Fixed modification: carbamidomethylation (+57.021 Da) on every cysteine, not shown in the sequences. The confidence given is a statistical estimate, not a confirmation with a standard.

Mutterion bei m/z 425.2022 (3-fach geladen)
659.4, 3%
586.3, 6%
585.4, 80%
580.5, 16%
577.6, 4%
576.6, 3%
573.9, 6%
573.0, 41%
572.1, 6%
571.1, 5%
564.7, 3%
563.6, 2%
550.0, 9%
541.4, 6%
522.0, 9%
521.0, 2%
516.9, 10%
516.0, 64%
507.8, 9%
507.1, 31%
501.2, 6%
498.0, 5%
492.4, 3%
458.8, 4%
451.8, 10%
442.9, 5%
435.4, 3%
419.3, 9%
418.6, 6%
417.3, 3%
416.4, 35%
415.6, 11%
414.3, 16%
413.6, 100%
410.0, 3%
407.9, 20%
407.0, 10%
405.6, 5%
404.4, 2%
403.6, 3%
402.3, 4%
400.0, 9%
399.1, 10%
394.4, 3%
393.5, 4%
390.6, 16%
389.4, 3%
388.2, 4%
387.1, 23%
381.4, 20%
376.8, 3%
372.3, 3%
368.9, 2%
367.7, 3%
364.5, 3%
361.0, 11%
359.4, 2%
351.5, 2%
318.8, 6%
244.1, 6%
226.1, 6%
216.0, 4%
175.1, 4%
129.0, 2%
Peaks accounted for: 516.0 [y8(2+)]; 387.1 [y6(2+) or y9(3+)]; 580.5 [y9(2+)]; 361.0 [y3]; 451.8 [y7(2+)]; 419.3 [precursor-H2O(3+)]; 244.1 [b2]; 501.2 [b4]; 175.1 [y1]
Top hit: NEQEHFKGER
How sure: 0.99
Elemental formula: C53H80N18O19
Calculated mass: 1272.5847 Da
Error: +0.0 ppm
Bond coverage: 6 of 9
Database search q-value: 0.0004
Species: Bacillus subtilis
Observed mass: 1272.585 Da

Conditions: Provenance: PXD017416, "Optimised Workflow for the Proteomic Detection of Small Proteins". Organism of origin: Bacillus subtilis subsp. subtilis str. 168. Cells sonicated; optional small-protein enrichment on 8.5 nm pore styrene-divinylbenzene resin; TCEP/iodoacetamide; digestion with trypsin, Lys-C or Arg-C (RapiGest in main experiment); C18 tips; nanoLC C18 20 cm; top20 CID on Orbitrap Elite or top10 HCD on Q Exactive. Sample conditions: strain: 168 trp+; material: cells (intracellular proteins); extract: Arg-C digest; method: LTQ Orbitrap Elite, CID. Digestion of the proteins employed trypsin. Fragmentation | CID. Fragment m/z values are accurate only to about 0.5.